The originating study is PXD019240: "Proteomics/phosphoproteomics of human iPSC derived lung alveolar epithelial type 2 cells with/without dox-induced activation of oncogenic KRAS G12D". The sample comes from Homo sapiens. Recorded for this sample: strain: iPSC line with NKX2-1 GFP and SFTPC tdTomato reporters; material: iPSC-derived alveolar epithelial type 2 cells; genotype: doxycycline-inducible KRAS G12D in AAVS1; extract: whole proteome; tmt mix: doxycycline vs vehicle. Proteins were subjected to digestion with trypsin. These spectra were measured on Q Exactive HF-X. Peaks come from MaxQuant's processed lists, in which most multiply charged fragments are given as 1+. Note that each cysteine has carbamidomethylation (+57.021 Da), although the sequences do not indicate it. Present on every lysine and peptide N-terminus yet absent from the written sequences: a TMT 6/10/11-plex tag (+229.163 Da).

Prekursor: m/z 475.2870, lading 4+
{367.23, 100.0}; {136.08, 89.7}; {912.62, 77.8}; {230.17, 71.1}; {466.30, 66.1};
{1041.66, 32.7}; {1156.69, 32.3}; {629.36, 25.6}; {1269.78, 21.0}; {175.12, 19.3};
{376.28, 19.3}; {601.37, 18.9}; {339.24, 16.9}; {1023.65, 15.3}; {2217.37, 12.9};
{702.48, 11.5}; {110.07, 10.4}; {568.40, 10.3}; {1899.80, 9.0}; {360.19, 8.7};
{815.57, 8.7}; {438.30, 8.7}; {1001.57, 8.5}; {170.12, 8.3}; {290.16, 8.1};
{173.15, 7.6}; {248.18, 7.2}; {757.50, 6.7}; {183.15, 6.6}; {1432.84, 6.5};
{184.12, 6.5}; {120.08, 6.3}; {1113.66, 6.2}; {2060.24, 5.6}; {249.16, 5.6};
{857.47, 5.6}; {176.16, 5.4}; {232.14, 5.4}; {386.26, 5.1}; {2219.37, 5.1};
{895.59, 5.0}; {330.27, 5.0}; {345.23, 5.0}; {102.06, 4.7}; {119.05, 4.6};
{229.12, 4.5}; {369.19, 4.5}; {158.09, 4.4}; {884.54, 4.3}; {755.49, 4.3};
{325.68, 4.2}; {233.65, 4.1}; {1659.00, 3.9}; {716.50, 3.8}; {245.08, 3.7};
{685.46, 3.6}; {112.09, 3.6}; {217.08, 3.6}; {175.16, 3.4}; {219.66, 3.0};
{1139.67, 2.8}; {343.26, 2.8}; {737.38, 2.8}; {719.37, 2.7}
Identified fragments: 175.12: y1+; 232.14: y2+; 345.23: y3+; 702.48: y4+; 815.57: y5+; 912.62: y6+; 1041.66: y7+; 1156.69: y8+; 1269.78: y9+; 1432.84: y10+; 367.23: b1+; 184.12: b1++; 466.30: b2+; 233.65: b2++; 629.36: b3+; 857.47: b5+; 158.09: y1-NH3+; 685.46: y4-NH3+; 895.59: y6-NH3+; 1023.65: y7-H2O+; 1139.67: y8-NH3+; 339.24: a1+; 438.30: a2+; 601.37: a3+; 217.08: DE-CO internal; 229.12: LD internal; 245.08: DE internal; 568.40: PIK internal; 102.06: E immonium; 110.07: H immonium; 112.09: R-NH3 immonium; 136.08: Y immonium; 230.17: intact tag
Leading candidate: HVYLDEPIKIGR
Probability correct: 0.99
Other candidates: none found
PTMs: only the fixed ones | Formula: C82[13C]8H146N20[15N]2O22 | Monoisotopic mass: 1897.1191 Da | Mass error: -0.1 ppm | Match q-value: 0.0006 | Protein match: Sarcolemmal membrane-associated protein (SLMAP, Q14BN4) | Residues: 21-32 | Stretches of unproven order: none